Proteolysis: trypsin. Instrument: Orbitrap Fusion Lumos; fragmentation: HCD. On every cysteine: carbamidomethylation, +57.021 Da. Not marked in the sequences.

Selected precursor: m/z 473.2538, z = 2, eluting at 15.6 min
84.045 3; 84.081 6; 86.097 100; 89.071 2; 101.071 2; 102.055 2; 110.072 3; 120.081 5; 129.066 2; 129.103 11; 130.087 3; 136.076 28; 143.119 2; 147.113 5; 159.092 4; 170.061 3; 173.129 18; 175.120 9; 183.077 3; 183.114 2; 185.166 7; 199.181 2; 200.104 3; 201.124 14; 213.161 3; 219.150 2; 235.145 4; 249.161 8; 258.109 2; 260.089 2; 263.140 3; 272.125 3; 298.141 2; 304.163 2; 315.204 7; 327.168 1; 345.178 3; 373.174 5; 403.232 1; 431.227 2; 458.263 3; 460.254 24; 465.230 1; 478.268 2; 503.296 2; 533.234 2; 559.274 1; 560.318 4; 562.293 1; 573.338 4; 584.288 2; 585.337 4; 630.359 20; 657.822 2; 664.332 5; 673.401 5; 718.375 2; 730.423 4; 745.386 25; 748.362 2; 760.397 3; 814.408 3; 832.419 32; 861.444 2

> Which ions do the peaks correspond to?
  84.045 imm E-H2O
  86.097 imm L/I
  102.055 imm E
  173.129 a2+
  175.120 y1+
  183.114 b2-H2O+
  201.124 b2+
  260.089 SDG internal
  298.141 b3-H2O+
  304.163 y2+
  345.178 a4+
  373.174 b4+
  403.232 y3+
  460.254 y4+
  573.338 y5+
  630.359 y6+
  745.386 y7+
  814.408 y8-H2O+
  832.419 y8+

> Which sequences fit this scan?
ISDGIGVER
How sure: 99%
Other candidates: none close

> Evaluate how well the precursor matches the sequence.
Theory gives m/z 473.2536; the error is then +0.4 ppm.

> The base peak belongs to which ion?
The peak at m/z 86.097 is assigned to imm L/I, which represents the immonium ion of leucine or isoleucine.